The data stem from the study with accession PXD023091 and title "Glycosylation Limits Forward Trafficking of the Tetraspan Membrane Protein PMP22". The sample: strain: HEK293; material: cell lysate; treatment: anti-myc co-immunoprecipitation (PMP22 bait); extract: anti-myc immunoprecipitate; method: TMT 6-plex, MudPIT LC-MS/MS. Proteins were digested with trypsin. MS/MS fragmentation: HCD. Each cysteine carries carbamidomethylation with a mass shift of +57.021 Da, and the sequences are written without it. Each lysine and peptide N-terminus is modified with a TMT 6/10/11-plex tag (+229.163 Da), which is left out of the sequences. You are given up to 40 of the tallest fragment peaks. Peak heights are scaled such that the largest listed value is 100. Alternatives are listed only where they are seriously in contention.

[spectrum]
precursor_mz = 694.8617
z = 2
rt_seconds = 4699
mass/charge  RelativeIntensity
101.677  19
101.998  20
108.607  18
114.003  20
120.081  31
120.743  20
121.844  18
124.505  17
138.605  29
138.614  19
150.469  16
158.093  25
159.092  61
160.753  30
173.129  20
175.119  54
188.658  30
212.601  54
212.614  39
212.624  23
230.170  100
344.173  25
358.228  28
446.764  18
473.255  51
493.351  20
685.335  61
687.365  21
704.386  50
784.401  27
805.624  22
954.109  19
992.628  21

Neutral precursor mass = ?
That works out to 1387.709 Da: (m/z − 1.00728) × 2.

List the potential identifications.
QDPDVPFWR 0.99

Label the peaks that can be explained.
{"175.119": "y1 +R", "704.386": "y5", "358.228": "b1 +Q", "473.255": "b2 +D", "685.335": "b4 +PD", "784.401": "b5 +V", "158.093": "y1-NH3", "344.173": "y2-NH3", "687.365": "y5-NH3", "120.081": "immonium F", "159.092": "immonium W", "230.170": "whole tag"}

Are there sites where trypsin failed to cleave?
Missed cleavages: none.

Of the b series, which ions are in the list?
b1, b2, b4 and b5.

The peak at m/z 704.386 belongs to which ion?
At m/z 704.386: y5, corresponding to the last 5 residues (VPFWR), charge 1+.

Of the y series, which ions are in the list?
y1 and y5.